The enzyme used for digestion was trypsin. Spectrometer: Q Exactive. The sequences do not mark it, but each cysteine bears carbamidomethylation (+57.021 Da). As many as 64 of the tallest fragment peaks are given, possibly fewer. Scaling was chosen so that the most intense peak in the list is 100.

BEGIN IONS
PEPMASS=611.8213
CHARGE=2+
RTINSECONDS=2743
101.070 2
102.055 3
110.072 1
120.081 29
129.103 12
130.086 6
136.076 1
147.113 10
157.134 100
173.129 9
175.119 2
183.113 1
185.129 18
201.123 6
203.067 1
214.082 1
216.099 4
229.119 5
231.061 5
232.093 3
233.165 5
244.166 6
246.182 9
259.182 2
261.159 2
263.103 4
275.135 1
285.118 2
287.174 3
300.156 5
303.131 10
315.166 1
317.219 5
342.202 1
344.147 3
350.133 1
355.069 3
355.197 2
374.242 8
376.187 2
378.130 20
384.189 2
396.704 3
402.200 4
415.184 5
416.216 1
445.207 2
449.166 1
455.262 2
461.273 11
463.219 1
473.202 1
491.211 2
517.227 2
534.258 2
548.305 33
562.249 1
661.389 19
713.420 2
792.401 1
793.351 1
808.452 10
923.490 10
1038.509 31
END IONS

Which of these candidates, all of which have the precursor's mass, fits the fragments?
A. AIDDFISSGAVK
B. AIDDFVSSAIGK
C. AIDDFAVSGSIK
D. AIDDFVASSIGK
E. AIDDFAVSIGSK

AIDDFISSGAVK (A). Compare the matched b and y ions: 14 for A, 10 for B, 9 for C, 10 for D and 9 for E.

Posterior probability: 99%
Fragment annotation:
imm F	120.081
y1-H2O	129.103
y1-NH3	130.086
y1	147.113
a2	157.134
internal IS-CO	173.129
internal IS-H2O	183.113
b2	185.129
internal IS	201.123
internal DD-CO	203.067
internal SSG-H2O	214.082
internal SGA	216.099
internal ID	229.119
internal DD	231.061
internal SSG	232.093
internal FI-CO	233.165
y2	246.182
internal FI	261.159
internal DF	263.103
b3	300.156
internal SSGA	303.131
internal SGAV	315.166
y3	317.219
internal IDD	344.147
y4	374.242
internal DFI	376.187
internal DDF	378.130
b4	415.184
y5	461.273
internal DFIS	463.219
internal IDDF	491.211
a5	534.258
y6	548.305
b5	562.249
y7	661.389
y8	808.452
y9	923.490
y10	1038.509